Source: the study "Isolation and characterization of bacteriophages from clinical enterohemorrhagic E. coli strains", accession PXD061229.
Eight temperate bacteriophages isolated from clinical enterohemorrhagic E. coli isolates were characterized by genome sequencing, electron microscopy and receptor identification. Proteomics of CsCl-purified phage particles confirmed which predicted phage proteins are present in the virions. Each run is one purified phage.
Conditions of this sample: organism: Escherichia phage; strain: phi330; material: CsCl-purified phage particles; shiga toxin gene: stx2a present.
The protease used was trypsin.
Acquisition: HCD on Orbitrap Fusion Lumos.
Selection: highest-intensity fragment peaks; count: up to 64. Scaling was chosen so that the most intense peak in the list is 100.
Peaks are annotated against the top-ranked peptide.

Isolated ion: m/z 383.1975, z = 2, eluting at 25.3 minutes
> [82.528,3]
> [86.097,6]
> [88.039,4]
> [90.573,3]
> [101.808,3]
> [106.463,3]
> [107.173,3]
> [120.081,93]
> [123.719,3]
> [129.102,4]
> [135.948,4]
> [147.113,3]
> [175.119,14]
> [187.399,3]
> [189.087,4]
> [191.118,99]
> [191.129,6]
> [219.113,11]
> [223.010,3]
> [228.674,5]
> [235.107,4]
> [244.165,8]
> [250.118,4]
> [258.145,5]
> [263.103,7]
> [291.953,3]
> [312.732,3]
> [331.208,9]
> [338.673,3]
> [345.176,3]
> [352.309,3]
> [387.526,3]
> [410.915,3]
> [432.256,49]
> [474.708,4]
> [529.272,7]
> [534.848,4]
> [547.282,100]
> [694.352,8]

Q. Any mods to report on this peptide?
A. None to report.

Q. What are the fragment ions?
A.
ion	m/z
D immonium	88.039
F immonium	120.081
y1+	175.119
a2+	191.118
b2+	219.113
internal-FD-CO	235.107
internal-TGV	258.145
internal-FD	263.103
y3+	331.208
y6-H2O++	338.673
y4+	432.256
y5-H2O+	529.272
y5+	547.282
y6+	694.352

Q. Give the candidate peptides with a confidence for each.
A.
- AFDTGVR (almost certain, 99%)

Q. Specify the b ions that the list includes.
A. b2.

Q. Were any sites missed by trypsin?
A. No.